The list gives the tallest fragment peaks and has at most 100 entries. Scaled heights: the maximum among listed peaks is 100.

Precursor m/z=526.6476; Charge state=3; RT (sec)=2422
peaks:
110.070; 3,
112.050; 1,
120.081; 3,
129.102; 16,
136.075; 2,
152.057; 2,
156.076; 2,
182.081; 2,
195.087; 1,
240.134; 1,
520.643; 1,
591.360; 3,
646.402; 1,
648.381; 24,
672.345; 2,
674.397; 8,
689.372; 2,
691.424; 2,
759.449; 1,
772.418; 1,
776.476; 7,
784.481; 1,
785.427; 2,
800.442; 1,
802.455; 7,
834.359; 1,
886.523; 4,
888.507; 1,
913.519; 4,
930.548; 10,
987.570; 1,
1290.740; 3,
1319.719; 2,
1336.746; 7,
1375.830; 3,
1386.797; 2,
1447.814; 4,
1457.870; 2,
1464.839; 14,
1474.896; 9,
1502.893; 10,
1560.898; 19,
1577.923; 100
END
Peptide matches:
  IKRFEQKGFRLVG (prob. 99%)
Calculated monoisotopic mass: 1576.9202 Da; Backbone bonds with an ion: 8 of 12; Source protein: Nucleoside diphosphate kinase A (NME1, P15531); Observed mass: 1576.921 Da
What each peak is: immonium F (120.081); precursor-H2O 3+ (520.643); y(5) (591.360); a(5) (646.402); y(6) (648.381); b(5) (674.397); y(7)-NH3 (759.449); y(7) (776.476); b(6)-NH3 (785.427); b(6) (802.455); b(7)-NH3 (913.519); b(7) (930.548); b(8) (987.570); b(10) (1290.740); y(11)-NH3 (1319.719); y(11) (1336.746); b(11)-NH3 (1386.797); y(12)-NH3 (1447.814); y(12) (1464.839); a(12) (1474.896); b(12) (1502.893); precursor (1577.923)

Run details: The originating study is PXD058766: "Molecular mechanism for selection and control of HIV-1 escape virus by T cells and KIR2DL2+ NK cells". Species listed for the study: Homo sapiens and Human immunodeficiency virus 1. Recorded for this sample: strain: CD4.221-C*12:02; material: B lymphoblastoid cells; treatment: HIV-1 NL4-3 infection; genotype: virus wild type; time: 3 days post infection; extract: HLA class I peptides (W6/32 immunoprecipitation); fraction: odd fraction pool. Keep in mind that nobody digested this sample with a protease before measuring it. The experiment used Q Exactive HF as its mass spectrometer.